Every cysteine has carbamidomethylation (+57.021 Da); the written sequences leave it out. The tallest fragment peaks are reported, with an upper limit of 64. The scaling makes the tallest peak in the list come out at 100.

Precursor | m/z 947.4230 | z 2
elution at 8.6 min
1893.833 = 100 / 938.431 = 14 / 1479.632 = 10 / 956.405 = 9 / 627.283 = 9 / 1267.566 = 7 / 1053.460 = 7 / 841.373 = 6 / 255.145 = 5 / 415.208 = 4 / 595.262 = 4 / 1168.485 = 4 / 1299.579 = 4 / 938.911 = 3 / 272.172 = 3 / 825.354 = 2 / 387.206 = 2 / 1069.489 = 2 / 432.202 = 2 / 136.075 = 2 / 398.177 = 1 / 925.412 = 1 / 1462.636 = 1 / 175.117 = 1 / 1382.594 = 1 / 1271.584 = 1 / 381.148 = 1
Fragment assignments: 1893.83 -> precursor | 938.43 -> y7 | 1479.63 -> y12 | 956.41 -> b9 | 627.28 -> b6 | 1267.57 -> y10 | 1053.46 -> y8 | 841.37 -> b8 | 255.15 -> y2-NH3 | 415.21 -> b4 | 595.26 -> y4 | 1168.49 -> y9 | 1299.58 -> b12 | 938.91 -> precursor-NH3++ | 272.17 -> y2 | 825.35 -> y6 | 387.21 -> a4 | 1069.49 -> b10 | 432.20 -> y3 | 136.08 -> imm. Y | 398.18 -> b4-NH3 | 1462.64 -> b13 | 175.12 -> y1 | 1382.59 -> y11 | 1271.58 -> a12
Suggested sequence: SGNRPDVDDITEYCPR (99%)
Mods: only the fixed ones
Monoisotopic mass: 1892.8323 Da
Precursor error: -0.4 ppm
Explained intensity: 99%
Precursor neutral mass: 1892.831 Da

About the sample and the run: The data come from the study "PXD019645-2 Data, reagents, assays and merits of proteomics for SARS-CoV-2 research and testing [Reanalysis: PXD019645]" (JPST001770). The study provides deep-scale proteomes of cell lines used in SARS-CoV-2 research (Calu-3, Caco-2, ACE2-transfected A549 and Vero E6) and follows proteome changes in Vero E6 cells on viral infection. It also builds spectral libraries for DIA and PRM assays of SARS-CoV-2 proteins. Digested with trypsin. The data come from Orbitrap Fusion Lumos.